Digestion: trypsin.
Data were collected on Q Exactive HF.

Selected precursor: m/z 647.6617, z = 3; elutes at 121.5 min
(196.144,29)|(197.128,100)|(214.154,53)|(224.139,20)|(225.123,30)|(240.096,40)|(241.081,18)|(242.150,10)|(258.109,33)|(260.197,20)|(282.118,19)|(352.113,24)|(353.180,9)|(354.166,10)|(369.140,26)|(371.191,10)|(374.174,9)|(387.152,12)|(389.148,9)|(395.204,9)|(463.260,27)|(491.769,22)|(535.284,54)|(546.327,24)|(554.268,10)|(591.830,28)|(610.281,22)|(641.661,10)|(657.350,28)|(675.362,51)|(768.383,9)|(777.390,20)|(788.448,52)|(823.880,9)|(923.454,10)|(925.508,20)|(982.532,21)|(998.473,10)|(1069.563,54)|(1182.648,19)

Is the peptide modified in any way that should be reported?
No modification to report.

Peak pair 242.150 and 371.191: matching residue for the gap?
The gap is 129.041, which matches glutamate (E), residue mass 129.043.

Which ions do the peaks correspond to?
y10++ at 535.284, y10 at 1069.563, a2 at 214.154, y7 at 788.448, y6 at 675.362, int(EQ-H2O) at 240.096, int(EQ) at 258.109, b2-NH3 at 225.123, y11++ at 591.830, y12++ at 657.350, y8++ at 463.260, int(EQE-H2O) at 369.140, y5 at 546.327, y9++ at 491.769, b5-H2O at 610.281, y9 at 982.532, y14-NH3++ at 777.390, y8 at 925.508, y2 at 260.197, b2-H2O at 224.139, y11 at 1182.648, int(SGH) at 282.118, int(EQE) at 387.152, b2 at 242.150, b3 at 371.191, b3-NH3 at 354.166, b9-H2O at 998.473, p-H2O+++ at 641.661, int(LSGH) at 395.204, b3-H2O at 353.180, int(EML) at 374.174, int(QEM) at 389.148

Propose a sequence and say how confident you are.
QLEQEMLSGHIEGQTLK
Probability: 98%
Also possible: none found

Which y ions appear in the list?
y2, y5, y6, y7, y8, y9, y10, y11 and y12.

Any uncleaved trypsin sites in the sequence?
It has none.

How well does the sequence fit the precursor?
Computed m/z 647.6631, giving -2.1 ppm error.

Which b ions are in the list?
b2 and b3.